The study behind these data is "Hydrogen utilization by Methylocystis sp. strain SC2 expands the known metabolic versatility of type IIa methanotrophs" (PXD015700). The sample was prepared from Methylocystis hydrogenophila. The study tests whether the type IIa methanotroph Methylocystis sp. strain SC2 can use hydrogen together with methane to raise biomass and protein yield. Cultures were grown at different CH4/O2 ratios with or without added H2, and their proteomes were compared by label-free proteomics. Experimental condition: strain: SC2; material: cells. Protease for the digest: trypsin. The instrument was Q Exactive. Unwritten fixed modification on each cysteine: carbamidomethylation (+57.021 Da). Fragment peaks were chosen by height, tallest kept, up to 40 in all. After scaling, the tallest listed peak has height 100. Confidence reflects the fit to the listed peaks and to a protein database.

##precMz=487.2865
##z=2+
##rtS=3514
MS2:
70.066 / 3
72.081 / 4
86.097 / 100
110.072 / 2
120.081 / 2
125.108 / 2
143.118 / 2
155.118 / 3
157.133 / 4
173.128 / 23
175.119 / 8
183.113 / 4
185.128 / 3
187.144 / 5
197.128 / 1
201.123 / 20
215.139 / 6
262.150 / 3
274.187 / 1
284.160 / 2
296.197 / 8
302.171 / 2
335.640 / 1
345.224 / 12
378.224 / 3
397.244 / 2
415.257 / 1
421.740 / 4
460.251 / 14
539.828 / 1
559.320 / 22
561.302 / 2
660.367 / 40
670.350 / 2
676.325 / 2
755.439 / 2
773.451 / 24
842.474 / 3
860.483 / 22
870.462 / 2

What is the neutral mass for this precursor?
Evaluating 2 × (m/z − 1.00728) gives 972.558 Da.

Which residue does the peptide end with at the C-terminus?
Residue: arginine (R).

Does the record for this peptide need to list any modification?
None.

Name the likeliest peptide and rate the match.
LSLTVDAVR
Reliability: confident

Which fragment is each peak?
72.081 = imm V, 86.097 = imm L/I, 173.128 = a2, 175.119 = y1, 183.113 = b2-H2O, 187.144 = int LT-CO, 197.128 = int LT-H2O, 201.123 = b2, 215.139 = int LT, 274.187 = y2, 284.160 = int SLT-H2O, 296.197 = b3-H2O, 302.171 = int SLT, 345.224 = y3, 378.224 = y7-H2O 2+, 397.244 = b4-H2O, 415.257 = b4, 421.740 = y8-H2O 2+, 460.251 = y4, 559.320 = y5, 660.367 = y6, 755.439 = y7-H2O, 773.451 = y7, 842.474 = y8-H2O, 860.483 = y8

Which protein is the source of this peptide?
assimilatory sulfite reductase (NADPH) (LMG27198_28550, A0A9W6LSR6, Methylocystis echinoides), residues 330 to 338; it is shared, with other genes numbering 2.